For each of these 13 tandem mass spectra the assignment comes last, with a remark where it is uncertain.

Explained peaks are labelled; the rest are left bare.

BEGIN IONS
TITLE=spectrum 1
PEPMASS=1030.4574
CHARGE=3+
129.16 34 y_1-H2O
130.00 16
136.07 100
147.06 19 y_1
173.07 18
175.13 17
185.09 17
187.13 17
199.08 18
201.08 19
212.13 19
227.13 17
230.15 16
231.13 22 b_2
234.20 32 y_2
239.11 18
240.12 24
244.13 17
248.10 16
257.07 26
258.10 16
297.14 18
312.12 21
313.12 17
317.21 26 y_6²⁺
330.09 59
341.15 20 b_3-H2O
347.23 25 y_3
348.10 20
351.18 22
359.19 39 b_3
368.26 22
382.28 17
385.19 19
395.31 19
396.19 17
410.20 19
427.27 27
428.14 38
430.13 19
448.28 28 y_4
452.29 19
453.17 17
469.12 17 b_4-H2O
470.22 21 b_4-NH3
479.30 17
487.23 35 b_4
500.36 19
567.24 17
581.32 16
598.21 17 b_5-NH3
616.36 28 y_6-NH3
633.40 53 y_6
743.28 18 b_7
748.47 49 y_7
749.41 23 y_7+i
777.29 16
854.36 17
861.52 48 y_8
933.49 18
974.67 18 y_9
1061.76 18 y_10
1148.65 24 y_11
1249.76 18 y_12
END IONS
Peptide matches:
1. DDQQQGAS[Phospho]LGTSQDNSQTSSLIDGQTLSK: 35%
2. DDQQQGASLGTS[Phospho]QDNSQTSSLIDGQTLSK: 20%
3. DDQQQGASLGTSQDNS[Phospho]QTSSLIDGQTLSK: 20%
4. DDQQQGASLGT[Phospho]SQDNSQTSSLIDGQTLSK: 20%
Protein's organism: Mus musculus

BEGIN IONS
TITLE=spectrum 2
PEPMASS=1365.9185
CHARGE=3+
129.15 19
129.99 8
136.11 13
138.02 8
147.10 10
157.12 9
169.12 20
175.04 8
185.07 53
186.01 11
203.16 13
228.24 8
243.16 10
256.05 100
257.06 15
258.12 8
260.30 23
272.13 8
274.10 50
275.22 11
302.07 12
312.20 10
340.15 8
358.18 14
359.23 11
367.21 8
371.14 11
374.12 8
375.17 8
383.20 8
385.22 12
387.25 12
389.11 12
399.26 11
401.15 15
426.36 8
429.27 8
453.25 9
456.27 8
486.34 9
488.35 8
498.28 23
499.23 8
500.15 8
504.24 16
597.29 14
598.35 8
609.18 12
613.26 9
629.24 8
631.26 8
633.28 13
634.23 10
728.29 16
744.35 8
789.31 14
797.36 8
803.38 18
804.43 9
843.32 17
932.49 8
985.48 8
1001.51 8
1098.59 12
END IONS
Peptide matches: unidentified

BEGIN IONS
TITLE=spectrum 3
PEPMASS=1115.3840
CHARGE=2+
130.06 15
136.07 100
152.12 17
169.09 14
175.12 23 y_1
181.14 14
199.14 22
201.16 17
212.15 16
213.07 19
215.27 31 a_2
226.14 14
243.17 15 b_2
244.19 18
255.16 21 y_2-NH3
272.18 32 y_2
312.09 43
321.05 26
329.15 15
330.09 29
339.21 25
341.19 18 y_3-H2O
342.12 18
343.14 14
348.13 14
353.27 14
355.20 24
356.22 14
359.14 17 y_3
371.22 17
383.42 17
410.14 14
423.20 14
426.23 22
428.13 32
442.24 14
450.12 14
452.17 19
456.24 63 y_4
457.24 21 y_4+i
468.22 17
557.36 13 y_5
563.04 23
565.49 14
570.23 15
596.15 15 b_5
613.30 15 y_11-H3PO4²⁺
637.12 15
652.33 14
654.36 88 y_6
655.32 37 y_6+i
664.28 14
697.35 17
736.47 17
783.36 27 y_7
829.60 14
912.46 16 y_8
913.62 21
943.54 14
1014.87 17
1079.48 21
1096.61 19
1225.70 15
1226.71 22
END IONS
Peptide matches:
1. ELES[Phospho]GT[Phospho]EES[Phospho]DEEPTPSPR with an M+1 precursor: 99%
Modified residues: phosphorylation on S4, phosphorylation on T6 and phosphorylation on S9
Protein's organism: Mus musculus

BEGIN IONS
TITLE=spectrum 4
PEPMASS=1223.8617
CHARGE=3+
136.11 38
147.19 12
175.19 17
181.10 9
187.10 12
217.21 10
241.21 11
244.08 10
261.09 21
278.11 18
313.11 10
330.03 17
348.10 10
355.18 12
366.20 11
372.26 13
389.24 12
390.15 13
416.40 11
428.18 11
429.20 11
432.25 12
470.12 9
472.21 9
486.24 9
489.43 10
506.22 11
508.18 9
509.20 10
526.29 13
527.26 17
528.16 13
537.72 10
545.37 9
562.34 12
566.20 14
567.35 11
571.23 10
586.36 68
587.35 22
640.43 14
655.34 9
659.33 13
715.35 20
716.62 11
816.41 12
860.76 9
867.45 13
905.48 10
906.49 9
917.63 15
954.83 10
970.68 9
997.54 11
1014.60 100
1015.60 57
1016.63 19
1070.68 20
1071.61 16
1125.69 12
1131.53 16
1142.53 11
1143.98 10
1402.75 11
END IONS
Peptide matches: unidentified

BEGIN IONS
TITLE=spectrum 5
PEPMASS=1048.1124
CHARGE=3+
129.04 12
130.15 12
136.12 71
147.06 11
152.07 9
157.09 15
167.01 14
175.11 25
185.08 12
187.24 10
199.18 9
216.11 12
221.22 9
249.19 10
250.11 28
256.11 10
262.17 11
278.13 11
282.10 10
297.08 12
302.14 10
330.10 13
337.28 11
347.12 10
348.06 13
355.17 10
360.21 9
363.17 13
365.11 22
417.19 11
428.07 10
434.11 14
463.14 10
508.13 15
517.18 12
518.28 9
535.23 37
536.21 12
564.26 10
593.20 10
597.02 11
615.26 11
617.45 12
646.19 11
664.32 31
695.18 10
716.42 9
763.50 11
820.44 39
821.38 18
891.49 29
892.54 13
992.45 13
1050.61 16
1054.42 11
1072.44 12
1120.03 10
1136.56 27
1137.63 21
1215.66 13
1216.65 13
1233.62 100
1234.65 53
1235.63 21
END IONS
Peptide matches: no reliable match

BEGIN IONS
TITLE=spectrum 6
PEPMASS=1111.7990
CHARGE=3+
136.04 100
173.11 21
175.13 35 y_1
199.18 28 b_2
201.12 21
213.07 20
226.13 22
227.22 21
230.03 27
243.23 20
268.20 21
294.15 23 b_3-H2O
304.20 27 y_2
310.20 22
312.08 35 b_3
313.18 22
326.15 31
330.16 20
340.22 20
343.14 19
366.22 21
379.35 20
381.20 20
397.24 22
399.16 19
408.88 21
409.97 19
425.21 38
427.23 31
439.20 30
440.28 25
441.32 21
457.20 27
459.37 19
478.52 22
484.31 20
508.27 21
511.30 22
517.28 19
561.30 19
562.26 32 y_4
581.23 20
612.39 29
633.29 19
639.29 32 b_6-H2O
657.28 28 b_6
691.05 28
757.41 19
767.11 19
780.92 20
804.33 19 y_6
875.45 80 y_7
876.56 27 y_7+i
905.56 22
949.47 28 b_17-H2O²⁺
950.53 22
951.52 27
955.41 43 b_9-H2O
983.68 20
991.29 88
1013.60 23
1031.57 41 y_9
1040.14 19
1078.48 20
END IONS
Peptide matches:
1. TPLESETQSIAPPTES[Phospho]S[Phospho]EEEGVALEEEER: 25%
2. TPLESETQSIAPPT[Phospho]ESS[Phospho]EEEGVALEEEER: 10%
3. TPLESETQS[Phospho]IAPPTESS[Phospho]EEEGVALEEEER: 10%
4. TPLESET[Phospho]QSIAPPTESS[Phospho]EEEGVALEEEER: 10%

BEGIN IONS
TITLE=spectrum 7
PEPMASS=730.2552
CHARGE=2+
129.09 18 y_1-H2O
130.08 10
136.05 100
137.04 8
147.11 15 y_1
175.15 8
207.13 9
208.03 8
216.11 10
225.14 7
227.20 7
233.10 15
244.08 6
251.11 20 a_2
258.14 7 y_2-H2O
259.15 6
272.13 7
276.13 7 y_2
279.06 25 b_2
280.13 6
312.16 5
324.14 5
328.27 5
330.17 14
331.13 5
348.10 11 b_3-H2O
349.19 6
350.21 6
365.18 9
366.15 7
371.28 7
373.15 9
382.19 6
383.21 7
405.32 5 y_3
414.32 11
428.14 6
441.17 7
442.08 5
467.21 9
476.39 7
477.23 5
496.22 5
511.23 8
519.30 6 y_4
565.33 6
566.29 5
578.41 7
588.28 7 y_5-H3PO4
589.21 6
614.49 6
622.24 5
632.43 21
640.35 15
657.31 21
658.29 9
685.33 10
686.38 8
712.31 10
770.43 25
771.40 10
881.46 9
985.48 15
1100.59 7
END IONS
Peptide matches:
1. YDSQLS[Phospho]S[Phospho]NEEK: 85%
2. YDS[Phospho]QLSS[Phospho]NEEK: 15%
Modified residues: phosphorylation on S6 and phosphorylation on S7
Protein's organism: Mus musculus

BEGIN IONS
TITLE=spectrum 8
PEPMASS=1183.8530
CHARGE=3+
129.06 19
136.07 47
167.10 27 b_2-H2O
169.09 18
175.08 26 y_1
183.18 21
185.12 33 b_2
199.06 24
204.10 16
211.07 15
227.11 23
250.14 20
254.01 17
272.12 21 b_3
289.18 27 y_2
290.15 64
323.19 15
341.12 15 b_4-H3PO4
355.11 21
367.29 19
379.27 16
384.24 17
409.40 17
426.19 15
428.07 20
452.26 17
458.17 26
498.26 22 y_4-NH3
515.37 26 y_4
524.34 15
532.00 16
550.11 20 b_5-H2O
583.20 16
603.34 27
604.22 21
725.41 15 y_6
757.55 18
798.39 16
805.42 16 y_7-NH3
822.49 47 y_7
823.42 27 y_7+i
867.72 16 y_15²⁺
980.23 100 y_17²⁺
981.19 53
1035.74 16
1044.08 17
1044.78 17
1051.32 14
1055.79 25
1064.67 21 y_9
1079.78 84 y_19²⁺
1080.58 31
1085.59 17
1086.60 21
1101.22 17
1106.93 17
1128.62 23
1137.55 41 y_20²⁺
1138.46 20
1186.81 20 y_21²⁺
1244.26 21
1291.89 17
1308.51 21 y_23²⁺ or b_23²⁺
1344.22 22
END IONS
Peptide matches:
1. SPSS[Phospho]ES[Phospho]EAENVDAQPQSTVRPEEIPPIPENR: 30%
2. SPS[Phospho]SES[Phospho]EAENVDAQPQSTVRPEEIPPIPENR: 20%
3. S[Phospho]PSSES[Phospho]EAENVDAQPQSTVRPEEIPPIPENR: 20%
4. S[Phospho]PSS[Phospho]ESEAENVDAQPQSTVRPEEIPPIPENR: 10%
Protein's organism: Mus musculus

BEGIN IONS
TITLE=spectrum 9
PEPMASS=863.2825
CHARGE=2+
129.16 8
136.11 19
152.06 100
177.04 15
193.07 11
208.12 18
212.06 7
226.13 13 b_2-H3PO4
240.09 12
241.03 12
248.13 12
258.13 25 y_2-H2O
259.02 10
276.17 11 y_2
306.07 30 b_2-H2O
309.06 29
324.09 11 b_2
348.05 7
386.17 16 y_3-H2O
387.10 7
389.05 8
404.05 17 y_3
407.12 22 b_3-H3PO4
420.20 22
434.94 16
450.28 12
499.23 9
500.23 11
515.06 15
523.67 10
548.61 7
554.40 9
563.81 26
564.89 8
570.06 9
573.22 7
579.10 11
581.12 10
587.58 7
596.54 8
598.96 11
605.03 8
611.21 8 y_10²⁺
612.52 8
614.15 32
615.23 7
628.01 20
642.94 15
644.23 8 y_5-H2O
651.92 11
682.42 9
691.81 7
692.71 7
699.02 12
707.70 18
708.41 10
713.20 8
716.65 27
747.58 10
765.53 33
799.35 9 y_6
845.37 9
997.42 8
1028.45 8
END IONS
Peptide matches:
1. S[Phospho]RT[Phospho]PSAS[Phospho]HEEQQE: 60%
2. S[Phospho]RT[Phospho]PS[Phospho]ASHEEQQE: 35%
Protein's organism: Mus musculus

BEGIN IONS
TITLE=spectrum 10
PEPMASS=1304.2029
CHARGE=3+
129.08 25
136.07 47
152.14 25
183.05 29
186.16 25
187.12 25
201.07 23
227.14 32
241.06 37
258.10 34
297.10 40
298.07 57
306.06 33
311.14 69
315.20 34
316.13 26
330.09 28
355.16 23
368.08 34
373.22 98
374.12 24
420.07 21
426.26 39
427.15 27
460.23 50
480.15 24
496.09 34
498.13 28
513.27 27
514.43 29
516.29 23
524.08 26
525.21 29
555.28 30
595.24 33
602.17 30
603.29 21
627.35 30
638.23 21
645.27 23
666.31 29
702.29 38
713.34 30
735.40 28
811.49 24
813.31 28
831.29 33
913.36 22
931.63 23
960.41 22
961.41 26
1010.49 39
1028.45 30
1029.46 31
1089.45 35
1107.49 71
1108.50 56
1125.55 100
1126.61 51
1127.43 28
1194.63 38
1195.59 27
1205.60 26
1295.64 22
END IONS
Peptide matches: no reliable match

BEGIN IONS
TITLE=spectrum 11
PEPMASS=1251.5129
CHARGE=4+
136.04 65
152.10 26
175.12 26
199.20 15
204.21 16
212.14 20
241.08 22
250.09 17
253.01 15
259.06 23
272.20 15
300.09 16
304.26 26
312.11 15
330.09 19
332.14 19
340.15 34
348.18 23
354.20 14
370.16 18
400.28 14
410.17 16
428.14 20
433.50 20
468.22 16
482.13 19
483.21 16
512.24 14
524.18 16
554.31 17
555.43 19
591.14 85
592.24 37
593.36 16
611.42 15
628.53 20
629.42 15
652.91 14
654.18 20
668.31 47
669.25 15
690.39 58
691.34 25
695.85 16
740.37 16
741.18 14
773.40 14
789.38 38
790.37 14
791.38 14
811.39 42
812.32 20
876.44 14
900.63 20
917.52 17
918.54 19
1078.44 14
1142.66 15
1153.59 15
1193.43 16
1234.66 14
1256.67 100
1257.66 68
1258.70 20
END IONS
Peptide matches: no peptide assigned

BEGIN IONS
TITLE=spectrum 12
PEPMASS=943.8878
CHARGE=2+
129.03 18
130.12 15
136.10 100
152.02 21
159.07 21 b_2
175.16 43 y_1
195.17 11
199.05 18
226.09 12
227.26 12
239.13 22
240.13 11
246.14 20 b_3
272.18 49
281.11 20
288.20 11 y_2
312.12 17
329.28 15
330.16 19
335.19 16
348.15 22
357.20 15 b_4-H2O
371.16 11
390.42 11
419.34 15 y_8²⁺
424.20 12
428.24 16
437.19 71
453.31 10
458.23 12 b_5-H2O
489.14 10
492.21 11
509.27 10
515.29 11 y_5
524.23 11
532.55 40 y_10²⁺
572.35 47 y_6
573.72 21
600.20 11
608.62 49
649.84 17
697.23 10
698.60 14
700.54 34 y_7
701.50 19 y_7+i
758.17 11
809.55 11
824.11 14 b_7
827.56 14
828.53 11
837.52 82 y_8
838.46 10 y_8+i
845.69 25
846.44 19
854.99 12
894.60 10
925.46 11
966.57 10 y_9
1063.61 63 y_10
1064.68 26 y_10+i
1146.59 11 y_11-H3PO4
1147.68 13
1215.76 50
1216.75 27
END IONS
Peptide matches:
1. SASETS[Phospho]T[Phospho]PEHQGGGLLR: 50%
2. SASET[Phospho]ST[Phospho]PEHQGGGLLR: 25%
3. SAS[Phospho]ETST[Phospho]PEHQGGGLLR: 15%
4. S[Phospho]ASETST[Phospho]PEHQGGGLLR: 5%
Protein's organism: Mus musculus

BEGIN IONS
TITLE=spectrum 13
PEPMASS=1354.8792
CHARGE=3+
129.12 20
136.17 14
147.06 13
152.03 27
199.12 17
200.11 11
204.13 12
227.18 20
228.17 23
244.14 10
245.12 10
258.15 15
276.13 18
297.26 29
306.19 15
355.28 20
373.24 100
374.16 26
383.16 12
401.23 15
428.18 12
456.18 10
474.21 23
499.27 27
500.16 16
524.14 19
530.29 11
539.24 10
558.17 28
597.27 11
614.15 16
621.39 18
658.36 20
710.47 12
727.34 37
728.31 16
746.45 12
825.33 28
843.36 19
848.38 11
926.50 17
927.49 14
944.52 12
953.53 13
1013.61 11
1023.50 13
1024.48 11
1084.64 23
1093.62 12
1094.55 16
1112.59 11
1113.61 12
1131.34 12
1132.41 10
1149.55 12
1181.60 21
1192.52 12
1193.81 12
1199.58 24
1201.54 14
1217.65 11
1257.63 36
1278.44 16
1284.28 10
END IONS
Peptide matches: unassigned

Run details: Organism: Mus musculus. MS/MS acquired on Orbitrap Fusion Lumos. MS2 resolution: low (0.5 m/z tolerance).